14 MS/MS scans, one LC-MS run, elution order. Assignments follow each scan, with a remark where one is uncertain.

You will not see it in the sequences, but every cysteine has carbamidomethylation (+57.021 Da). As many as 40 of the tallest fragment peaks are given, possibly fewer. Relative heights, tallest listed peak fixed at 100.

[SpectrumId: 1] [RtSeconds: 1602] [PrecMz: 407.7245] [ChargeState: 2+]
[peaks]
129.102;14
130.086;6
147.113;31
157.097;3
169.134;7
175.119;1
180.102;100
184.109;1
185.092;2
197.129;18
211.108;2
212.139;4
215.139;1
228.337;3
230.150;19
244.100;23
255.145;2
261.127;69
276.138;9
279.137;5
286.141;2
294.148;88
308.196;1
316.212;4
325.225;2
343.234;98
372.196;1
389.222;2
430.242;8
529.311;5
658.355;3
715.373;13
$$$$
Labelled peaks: 175.119 is y1 +R, 430.242 is y4 +SAP, 529.311 is y5 +V, 658.355 is y6 +E, 715.373 is y7 +G, 157.097 is b2 +VG, 286.141 is b3 +E, 255.145 is y2-NH3, 129.102 is a2
Sequence: VGEVSAPR (90%)
Error: -0.0 ppm
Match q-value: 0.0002
Neutral mass: 813.434 Da

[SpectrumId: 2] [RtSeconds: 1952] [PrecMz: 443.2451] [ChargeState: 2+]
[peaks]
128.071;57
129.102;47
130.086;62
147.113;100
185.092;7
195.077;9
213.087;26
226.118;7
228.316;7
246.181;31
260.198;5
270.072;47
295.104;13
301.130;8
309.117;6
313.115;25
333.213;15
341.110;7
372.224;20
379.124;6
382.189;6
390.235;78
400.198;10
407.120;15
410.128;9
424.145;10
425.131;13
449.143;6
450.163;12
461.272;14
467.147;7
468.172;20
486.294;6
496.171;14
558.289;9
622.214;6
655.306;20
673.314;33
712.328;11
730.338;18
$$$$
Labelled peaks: 147.113 is y1 +K, 260.198 is y2 +I, 486.294 is y4 +PE, 301.130 is b2 +HY, 400.198 is b3 +V, 129.102 is y1-H2O, 130.086 is y1-NH3, 382.189 is b3-H2O
Sequence: HYVPEIK (95%)
Error: +0.0 ppm
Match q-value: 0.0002
Neutral mass: 884.476 Da

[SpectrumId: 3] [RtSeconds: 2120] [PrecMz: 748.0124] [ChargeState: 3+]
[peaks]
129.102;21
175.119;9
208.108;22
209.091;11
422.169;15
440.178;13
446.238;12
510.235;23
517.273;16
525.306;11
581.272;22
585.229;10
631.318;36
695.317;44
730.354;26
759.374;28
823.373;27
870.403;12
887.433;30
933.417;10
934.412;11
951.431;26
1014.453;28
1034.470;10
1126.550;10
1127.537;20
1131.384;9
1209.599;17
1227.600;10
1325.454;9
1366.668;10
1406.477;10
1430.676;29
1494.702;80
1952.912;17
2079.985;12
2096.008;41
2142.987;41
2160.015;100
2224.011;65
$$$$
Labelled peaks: 175.119 is y1 +R, 510.235 is y4 +STM[+15.9949], 581.272 is y5 +A, 695.317 is y6 +N, 823.373 is y7 +Q, 951.431 is y8 +Q, 1034.470 is b19²⁺, 446.238 is y4-CH4SO, 517.273 is y5-CH4SO, 631.318 is y6-CH4SO, 759.374 is y7-CH4SO, 887.433 is y8-CH4SO, 933.417 is y8-H2O, 934.412 is y8-NH3, 1430.676 is y13-CH4SO, 1952.912 is y18-CH4SO, 208.108 is b2-H2O, 209.091 is b2-NH3, 440.178 is b5-NH3, 730.354 is b7-H2O, 1014.453 is b10-NH3, 1126.550 is b11-H2O, 1127.537 is b11-NH3, 1227.600 is b12-CH4SO
Sequence: QPSGSYKPEGLM[+15.9949]QQNASTM[+15.9949]R (90%)
Error: -0.0 ppm
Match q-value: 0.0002
Neutral mass: 2241.015 Da

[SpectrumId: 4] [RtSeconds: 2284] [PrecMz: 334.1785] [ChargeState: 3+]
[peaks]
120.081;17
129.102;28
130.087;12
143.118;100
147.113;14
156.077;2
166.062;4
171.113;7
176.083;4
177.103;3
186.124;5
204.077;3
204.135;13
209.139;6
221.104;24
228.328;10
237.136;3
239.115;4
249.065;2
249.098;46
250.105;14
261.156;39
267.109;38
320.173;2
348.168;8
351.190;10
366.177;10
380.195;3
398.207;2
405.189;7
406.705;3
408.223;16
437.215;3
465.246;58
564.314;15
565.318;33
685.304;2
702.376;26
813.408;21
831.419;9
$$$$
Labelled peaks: 147.113 is y1 +K, 204.135 is y2 +G, 261.156 is y3 +G, 408.223 is y4 +F, 465.246 is y5 +G, 564.314 is y6 +V, 351.190 is y7²⁺ +H, 171.113 is b2 +GL, 437.215 is b4 +EH, 129.102 is y1-H2O, 130.087 is y1-NH3, 186.124 is y2-H2O, 406.705 is y8-H2O²⁺, 143.118 is a2, 209.139 is internal HV-CO, 237.136 is internal HV, 239.115 is internal EH-CO, 249.098 is internal EH-H2O, 267.109 is internal EH, 348.168 is internal EHV-H2O, 366.177 is internal EHV, 380.195 is internal LEH, 120.081 is F immonium
Sequence: GLEHVGFGGK (99%)
Error: -0.1 ppm
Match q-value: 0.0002
Neutral mass: 999.514 Da

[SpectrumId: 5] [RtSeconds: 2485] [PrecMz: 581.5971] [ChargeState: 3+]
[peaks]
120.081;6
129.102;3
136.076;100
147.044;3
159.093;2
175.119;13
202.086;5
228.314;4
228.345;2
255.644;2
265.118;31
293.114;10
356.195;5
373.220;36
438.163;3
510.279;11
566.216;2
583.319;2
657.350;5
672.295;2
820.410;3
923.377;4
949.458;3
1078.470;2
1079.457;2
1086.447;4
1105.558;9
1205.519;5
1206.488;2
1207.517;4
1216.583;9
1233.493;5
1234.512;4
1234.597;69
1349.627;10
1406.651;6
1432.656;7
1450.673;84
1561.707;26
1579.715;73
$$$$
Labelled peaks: 175.119 is y1 +R, 373.220 is y3 +PT, 510.279 is y4 +H, 255.644 is y4²⁺, 657.350 is y5 +F, 820.410 is y6 +Y, 949.458 is y7 +E, 1105.558 is y8 +R, 1234.597 is y9 +E, 1349.627 is y10 +D, 1450.673 is y11 +T, 1579.715 is y12 +E, 293.114 is b2 +YE, 923.377 is b7, 1086.447 is b8 +Y, 356.195 is y3-NH3, 1216.583 is y9-H2O, 1432.656 is y11-H2O, 1561.707 is y12-H2O, 265.118 is a2, 120.081 is F immonium, 136.076 is Y immonium
Sequence: YETDEREYFHPTR (99%)
Error: -0.1 ppm
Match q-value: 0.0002
Neutral mass: 1741.769 Da

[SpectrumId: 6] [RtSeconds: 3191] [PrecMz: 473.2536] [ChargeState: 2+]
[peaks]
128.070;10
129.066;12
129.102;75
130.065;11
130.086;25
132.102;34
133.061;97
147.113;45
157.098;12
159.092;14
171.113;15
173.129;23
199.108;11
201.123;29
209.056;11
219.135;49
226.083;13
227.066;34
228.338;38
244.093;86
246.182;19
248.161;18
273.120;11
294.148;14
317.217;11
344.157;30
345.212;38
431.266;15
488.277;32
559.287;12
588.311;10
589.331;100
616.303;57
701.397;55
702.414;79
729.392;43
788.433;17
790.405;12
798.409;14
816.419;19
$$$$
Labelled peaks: 147.113 is y1 +K, 246.182 is y2 +V, 317.217 is y3 +A, 431.266 is y4 +N, 488.277 is y5 +G, 589.331 is y6 +T, 702.414 is y7 +I, 244.093 is b2 +DQ, 129.102 is y1-H2O, 130.086 is y1-NH3, 226.083 is b2-H2O, 227.066 is b2-NH3, 273.120 is internal TGN, 344.157 is internal TGNA
Sequence: DQITGNAVK (99%)
Error: -0.1 ppm
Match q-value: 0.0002
Neutral mass: 944.493 Da

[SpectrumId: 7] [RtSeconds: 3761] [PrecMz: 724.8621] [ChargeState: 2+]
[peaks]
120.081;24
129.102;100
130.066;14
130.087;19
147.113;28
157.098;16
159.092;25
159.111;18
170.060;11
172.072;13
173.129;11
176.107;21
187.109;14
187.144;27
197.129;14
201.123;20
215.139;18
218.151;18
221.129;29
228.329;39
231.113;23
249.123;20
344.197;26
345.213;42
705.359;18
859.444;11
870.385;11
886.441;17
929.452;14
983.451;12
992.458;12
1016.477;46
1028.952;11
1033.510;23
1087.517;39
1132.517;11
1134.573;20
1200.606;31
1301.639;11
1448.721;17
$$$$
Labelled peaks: 147.113 is y1 +K, 218.151 is y2 +A, 705.359 is y6, 929.452 is y8 +SH, 1016.477 is y9 +S, 1087.517 is y10 +A, 1200.606 is y11 +L, 1301.639 is y12 +T, 249.123 is b2 +FT, 1132.517 is b10, 129.102 is y1-H2O, 130.087 is y1-NH3, 201.123 is y2-NH3, 231.113 is b2-H2O, 344.197 is b3-H2O, 221.129 is a2, 1448.721 is p, 187.144 is internal TL-CO, 197.129 is internal TL-H2O, 215.139 is internal TL, 120.081 is F immonium, 159.092 is W immonium
Sequence: FTLASSHWSDVAK (99%)
Error: +0.0 ppm
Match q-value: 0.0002
Neutral mass: 1447.710 Da

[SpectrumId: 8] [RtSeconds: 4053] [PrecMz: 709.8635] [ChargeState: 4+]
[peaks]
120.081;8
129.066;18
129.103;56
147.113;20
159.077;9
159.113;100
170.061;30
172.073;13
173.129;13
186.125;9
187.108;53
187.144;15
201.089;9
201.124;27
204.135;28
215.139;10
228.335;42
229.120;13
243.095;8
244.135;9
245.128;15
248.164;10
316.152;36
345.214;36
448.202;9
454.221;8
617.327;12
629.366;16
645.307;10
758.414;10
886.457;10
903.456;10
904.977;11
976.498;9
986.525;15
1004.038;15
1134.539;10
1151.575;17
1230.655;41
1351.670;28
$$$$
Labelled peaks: 147.113 is y1 +K, 204.135 is y2 +G, 448.202 is y4 +ED, 903.456 is y8, 1151.575 is y10 +TF, 1004.038 is y20²⁺, 187.108 is b2 +SV, 316.152 is b3 +E, 129.103 is y1-H2O, 186.125 is y2-H2O, 1134.539 is y10-NH3, 159.113 is a2, 129.066 is internal GA, 159.077 is internal GT, 173.129 is internal TV-CO, 187.144 is internal IT-CO, 201.089 is internal AE, 201.124 is internal TV, 215.139 is internal IT, 229.120 is internal VE, 120.081 is F immonium
Sequence: SVEVGAEGTGAAGTGKITVTFNNKVEDGK (90%)
Error: -0.0 ppm
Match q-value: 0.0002
Neutral mass: 2835.425 Da

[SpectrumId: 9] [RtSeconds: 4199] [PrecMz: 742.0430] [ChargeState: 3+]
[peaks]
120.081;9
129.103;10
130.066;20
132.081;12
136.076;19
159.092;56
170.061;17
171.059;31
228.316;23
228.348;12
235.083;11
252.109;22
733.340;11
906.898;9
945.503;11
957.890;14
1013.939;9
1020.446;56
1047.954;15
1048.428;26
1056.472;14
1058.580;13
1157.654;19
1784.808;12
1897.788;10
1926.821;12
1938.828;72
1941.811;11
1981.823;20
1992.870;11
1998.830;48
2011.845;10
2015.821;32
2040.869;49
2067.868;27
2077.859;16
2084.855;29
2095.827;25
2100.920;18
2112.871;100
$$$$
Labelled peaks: 252.109 is b2 +NH, 129.103 is y1-H2O, 235.083 is b2-NH3, 120.081 is F immonium, 136.076 is Y immonium
Sequence: NHIIDVAYSHIHINDTSFK (60%); other (40%)
Neutral mass: 2223.107 Da

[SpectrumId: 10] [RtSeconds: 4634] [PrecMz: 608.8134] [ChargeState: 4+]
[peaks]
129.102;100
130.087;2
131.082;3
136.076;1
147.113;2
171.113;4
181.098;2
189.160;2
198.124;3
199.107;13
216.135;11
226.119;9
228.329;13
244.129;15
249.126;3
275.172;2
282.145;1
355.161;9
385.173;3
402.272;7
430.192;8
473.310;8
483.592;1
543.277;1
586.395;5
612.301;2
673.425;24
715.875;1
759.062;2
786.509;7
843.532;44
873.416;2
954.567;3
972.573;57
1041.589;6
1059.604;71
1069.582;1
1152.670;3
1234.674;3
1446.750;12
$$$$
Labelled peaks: 147.113 is y1 +K, 275.172 is y3 +GA, 1234.674 is y11, 1446.750 is y13 +PD, 873.416 is b8, 129.102 is y1-H2O, 130.087 is y1-NH3, 131.082 is a2
Sequence: SADDRLNTLPDGNRIWFSVGAK (60%); other (40%)
Neutral mass: 2431.224 Da

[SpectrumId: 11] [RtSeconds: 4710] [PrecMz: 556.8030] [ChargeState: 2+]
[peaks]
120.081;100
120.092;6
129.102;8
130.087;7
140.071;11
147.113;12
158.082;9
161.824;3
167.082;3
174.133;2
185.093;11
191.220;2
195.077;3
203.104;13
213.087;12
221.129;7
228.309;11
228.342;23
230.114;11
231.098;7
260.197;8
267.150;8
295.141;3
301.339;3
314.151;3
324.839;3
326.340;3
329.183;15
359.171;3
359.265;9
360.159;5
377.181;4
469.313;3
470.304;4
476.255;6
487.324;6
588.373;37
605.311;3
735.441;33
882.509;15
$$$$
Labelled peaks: 147.113 is y1 +K, 260.197 is y2 +L, 359.265 is y3 +V, 487.324 is y4 +Q, 588.373 is y5 +T, 735.441 is y6 +F, 882.509 is y7 +F, 231.098 is b2 +ET, 129.102 is y1-H2O, 130.087 is y1-NH3, 469.313 is y4-H2O, 213.087 is b2-H2O, 360.159 is b3-H2O, 203.104 is a2, 230.114 is internal TQ, 329.183 is internal TQV, 359.171 is internal FTQ-H2O, 377.181 is internal FTQ, 120.081 is F immonium
Sequence: ETFFTQVLK (99%)
Error: +0.1 ppm
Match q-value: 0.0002
Neutral mass: 1111.591 Da

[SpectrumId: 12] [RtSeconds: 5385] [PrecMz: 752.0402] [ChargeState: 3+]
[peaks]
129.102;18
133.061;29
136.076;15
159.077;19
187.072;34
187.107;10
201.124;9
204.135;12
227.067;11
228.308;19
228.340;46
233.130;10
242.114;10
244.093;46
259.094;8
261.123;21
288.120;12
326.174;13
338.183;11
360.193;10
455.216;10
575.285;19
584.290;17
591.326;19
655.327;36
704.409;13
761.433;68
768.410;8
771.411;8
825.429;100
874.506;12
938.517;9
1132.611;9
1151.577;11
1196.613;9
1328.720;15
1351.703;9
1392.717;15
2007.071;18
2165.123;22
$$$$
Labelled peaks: 338.183 is y2 +YR, 584.290 is y4 +M[+15.9949]V, 655.327 is y5 +A, 768.410 is y6 +L, 825.429 is y7 +G, 938.517 is y8 +I, 1196.613 is y10 +EE, 1392.717 is y12 +PV, 187.072 is b2 +DA, 288.120 is b3 +T, 591.326 is y5-CH4SO, 704.409 is y6-CH4SO, 761.433 is y7-CH4SO, 1328.720 is y12-CH4SO, 159.077 is a2, 326.174 is internal PVE, 360.193 is internal PYV, 455.216 is internal PVEE, 575.285 is internal PYVNT, 136.076 is Y immonium
Sequence: DATPYVNTPVEEIGLAM[+15.9949]VYR (99%)
Error: +0.0 ppm
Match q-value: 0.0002
Neutral mass: 2253.099 Da

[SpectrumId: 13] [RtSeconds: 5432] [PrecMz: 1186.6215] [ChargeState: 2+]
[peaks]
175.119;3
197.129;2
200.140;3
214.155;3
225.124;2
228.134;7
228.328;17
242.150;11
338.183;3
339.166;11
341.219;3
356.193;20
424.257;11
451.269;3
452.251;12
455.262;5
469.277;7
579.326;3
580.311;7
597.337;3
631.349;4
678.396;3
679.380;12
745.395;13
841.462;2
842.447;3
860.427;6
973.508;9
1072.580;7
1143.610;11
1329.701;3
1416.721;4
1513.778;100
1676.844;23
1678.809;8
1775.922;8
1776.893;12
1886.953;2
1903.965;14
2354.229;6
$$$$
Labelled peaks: 175.119 is y1 +R, 631.349 is y6, 745.395 is y7 +N, 860.427 is y8 +D, 973.508 is y9 +L, 1072.580 is y10 +V, 1143.610 is y11 +A, 1329.701 is y12 +W, 1416.721 is y13 +S, 1513.778 is y14 +P, 1676.844 is y15 +Y, 1775.922 is y16 +V, 1903.965 is y17 +Q, 242.150 is b2 +QL, 356.193 is b3 +N, 469.277 is b4 +I, 597.337 is b5 +Q, 1886.953 is y17-NH3, 225.124 is b2-NH3, 338.183 is b3-H2O, 339.166 is b3-NH3, 451.269 is b4-H2O, 452.251 is b4-NH3, 579.326 is b5-H2O, 580.311 is b5-NH3, 678.396 is b6-H2O, 679.380 is b6-NH3, 841.462 is b7-H2O, 842.447 is b7-NH3, 214.155 is a2, 200.140 is internal LN-CO, 228.134 is internal LN, 341.219 is internal LNI, 455.262 is internal NIQV
Sequence: QLNIQVYPSWAVLDNSGNVVR (99%)
Error: +0.0 ppm
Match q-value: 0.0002
Neutral mass: 2371.228 Da

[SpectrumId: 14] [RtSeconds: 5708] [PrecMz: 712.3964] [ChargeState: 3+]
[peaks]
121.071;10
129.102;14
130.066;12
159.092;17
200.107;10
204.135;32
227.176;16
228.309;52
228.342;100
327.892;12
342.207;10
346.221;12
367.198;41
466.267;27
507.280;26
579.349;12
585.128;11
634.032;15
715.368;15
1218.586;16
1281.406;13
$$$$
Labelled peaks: 204.135 is y2 +GK, 367.198 is y3 +Y, 466.267 is y4 +V, 579.349 is y5 +L, 715.368 is b7, 129.102 is y1-H2O
Sequence: FPVSNAVTAQSDLLLLVYGK (90%)
Error: -0.0 ppm
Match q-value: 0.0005
Neutral mass: 2134.167 Da

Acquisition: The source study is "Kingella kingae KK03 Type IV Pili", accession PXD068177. The sample was prepared from Kingella kingae PYKK081. Proteomic identification of proteins in purified type IV pili from wild-type Kingella kingae strain KK03, used to find the minor pilins that make up the pilus. A single pilus preparation was analysed; the rest of the study used genetics, adherence, motility and transformation assays. Protease used: trypsin. MS/MS acquired on Orbitrap Exploris 480.